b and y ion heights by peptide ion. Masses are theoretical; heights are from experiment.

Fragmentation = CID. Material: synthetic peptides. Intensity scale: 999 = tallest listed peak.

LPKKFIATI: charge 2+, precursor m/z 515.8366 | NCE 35
211.144 (Intensität 41) [b2] | 233.150 (Intensität 112) [y2] |
234.171 (Intensität 9) [b4²⁺] | 304.187 (Intensität 21) [y3] |
307.705 (Intensität 3) [b5²⁺] | 339.239 (Intensität 23) [b3] |
346.721 (Intensität 2) [y6²⁺] | 364.247 (Intensität 6) [b6²⁺] |
399.765 (Intensität 36) [b7²⁺] | 410.768 (Intensität 202) [y7²⁺] |
417.271 (Intensität 19) [y4] | 450.289 (Intensität 463) [b8²⁺] |
459.295 (Intensität 999) [y8²⁺] | 467.334 (Intensität 22) [b4] |
564.339 (Intensität 13) [y5] | 614.402 (Intensität 32) [b5] |
692.434 (Intensität 66) [y6] | 727.487 (Intensität 89) [b6] |
798.524 (Intensität 171) [b7] | 820.529 (Intensität 103) [y7] |
899.571 (Intensität 85) [b8] | 917.582 (Intensität 57) [y8]

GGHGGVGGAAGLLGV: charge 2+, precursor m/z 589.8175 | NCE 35
175.108 (Intensität 15) [y2] | 252.109 (Intensität 8) [b3] |
288.192 (Intensität 144) [y3] | 290.135 (Intensität 1) [b8²⁺] |
309.131 (Intensität 6) [b4] | 325.654 (Intensität 3) [b9²⁺] |
361.172 (Intensität 5) [b10²⁺] | 366.152 (Intensität 8) [b5] |
389.683 (Intensität 27) [b11²⁺] | 401.276 (Intensität 18) [y4] |
446.225 (Intensität 414) [b12²⁺] | 458.297 (Intensität 70) [y5] |
465.220 (Intensität 110) [b6] | 502.767 (Intensität 999) [b13²⁺] |
522.242 (Intensität 231) [b7] | 529.334 (Intensität 79) [y6] |
531.278 (Intensität 442) [b14²⁺] | 561.307 (Intensität 7) [y14²⁺] |
579.263 (Intensität 18) [b8] | 600.372 (Intensität 6) [y7] |
650.300 (Intensität 105) [b9] | 657.393 (Intensität 16) [y8] |
714.414 (Intensität 54) [y9] | 721.338 (Intensität 146) [b10] |
778.359 (Intensität 90) [b11] | 813.483 (Intensität 6) [y10] |
870.504 (Intensität 6) [y11] | 891.443 (Intensität 637) [b12] |
927.526 (Intensität 15) [y12] | 1004.527 (Intensität 155) [b13] |
1061.549 (Intensität 22) [b14] | 1064.585 (Intensität 1) [y13]

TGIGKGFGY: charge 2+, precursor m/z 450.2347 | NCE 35
159.076 (Intensität 92) [b2] | 182.081 (Intensität 97) [y1] |
229.142 (Intensität 1) [b5²⁺] | 239.103 (Intensität 98) [y2] |
272.160 (Intensität 175) [b3] | 286.147 (Intensität 1) [y5²⁺] |
329.182 (Intensität 20) [b4] | 359.698 (Intensität 12) [b8²⁺] |
371.200 (Intensität 353) [y7²⁺] | 386.171 (Intensität 11) [y3] |
399.711 (Intensität 21) [y8²⁺] | 443.193 (Intensität 24) [y4] |
457.277 (Intensität 14) [b5] | 514.298 (Intensität 14) [b6] |
571.287 (Intensität 41) [y5] | 628.309 (Intensität 999) [y6] |
661.367 (Intensität 130) [b7] | 718.388 (Intensität 148) [b8] |
741.393 (Intensität 307) [y7] | 798.414 (Intensität 69) [y8]

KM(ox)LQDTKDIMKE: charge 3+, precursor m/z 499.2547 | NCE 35
148.060 (Intensität 89) [y1] | 195.114 (Intensität 16) [b3²⁺] |
204.102 (Intensität 1) [y3²⁺] | 259.144 (Intensität 43) [b4²⁺] |
276.138 (Intensität 99) [b2] | 276.155 (Intensität 99) [y2] |
316.657 (Intensität 6) [b5²⁺] | 318.157 (Intensität 7) [y5²⁺] |
367.181 (Intensität 9) [b6²⁺] | 382.205 (Intensität 67) [y6²⁺] |
389.222 (Intensität 30) [b3] | 407.196 (Intensität 59) [y3] |
431.229 (Intensität 18) [b7²⁺] | 432.728 (Intensität 999) [y7²⁺] |
488.742 (Intensität 66) [b8²⁺] | 490.242 (Intensität 190) [y8²⁺] |
517.280 (Intensität 16) [b4] | 520.280 (Intensität 61) [y4] |
545.284 (Intensität 64) [b9²⁺] | 554.271 (Intensität 97) [y9²⁺] |
610.804 (Intensität 161) [b10²⁺] | 610.813 (Intensität 161) [y10²⁺] |
632.307 (Intensität 640) [b5] | 635.307 (Intensität 225) [y5] |
674.852 (Intensität 589) [b11²⁺] | 684.331 (Intensität 407) [y11²⁺] |
733.355 (Intensität 41) [b6] | 763.402 (Intensität 27) [y6] |
861.450 (Intensität 10) [b7] | 864.450 (Intensität 8) [y7] |
976.477 (Intensität 7) [b8] | 979.477 (Intensität 6) [y8] |
1089.561 (Intensität 7) [b9] | 1107.535 (Intensität 5) [y9] |
1220.601 (Intensität 9) [b10] | 1220.619 (Intensität 9) [y10]

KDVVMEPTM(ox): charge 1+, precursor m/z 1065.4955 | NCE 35
343.198 (Intensität 12) [b3] | 364.154 (Intensität 106) [y3] |
442.266 (Intensität 35) [b4] | 493.196 (Intensität 32) [y4] |
573.307 (Intensität 84) [b5] | 624.237 (Intensität 50) [y5] |
702.349 (Intensität 999) [b6] | 723.305 (Intensität 20) [y6] |
799.402 (Intensität 33) [b7] | 822.374 (Intensität 23) [y7] |
900.450 (Intensität 168) [b8] | 937.401 (Intensität 13) [y8]